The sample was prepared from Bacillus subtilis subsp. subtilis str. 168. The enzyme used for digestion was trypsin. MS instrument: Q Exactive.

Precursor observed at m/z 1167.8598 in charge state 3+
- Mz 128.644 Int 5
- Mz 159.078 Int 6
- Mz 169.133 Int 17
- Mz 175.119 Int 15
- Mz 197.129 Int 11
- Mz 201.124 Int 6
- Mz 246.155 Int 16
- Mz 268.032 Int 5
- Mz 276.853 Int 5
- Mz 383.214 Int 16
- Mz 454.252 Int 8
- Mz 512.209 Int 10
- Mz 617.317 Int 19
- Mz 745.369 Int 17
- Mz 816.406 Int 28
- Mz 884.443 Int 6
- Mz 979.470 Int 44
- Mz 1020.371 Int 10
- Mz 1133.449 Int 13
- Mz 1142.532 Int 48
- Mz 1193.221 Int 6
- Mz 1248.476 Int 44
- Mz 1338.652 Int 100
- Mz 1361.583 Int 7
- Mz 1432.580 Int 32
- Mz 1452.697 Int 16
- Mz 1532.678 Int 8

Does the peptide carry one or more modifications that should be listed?
No, nothing to report.

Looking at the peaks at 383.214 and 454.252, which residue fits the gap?
The match is alanine (A): gap 71.038, residue mass 71.037.

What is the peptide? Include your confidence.
SADTHMDFDLDLAVSTSNENPVYYAQYAHAR
Probability: 99%

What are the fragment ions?
159.078 -> b2, 169.133 -> internal PV-CO, 175.119 -> y1, 197.129 -> internal PV, 246.155 -> y2, 383.214 -> y3, 454.252 -> y4, 512.209 -> b5, 617.317 -> y5, 745.369 -> y6, 816.406 -> y7, 979.470 -> y8, 1020.371 -> b9, 1133.449 -> b10, 1142.532 -> y9, 1248.476 -> b11, 1338.652 -> y11, 1432.580 -> b13, 1452.697 -> y12

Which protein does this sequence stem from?
Arginine--tRNA ligase (argS, P46906), residues 413 to 443.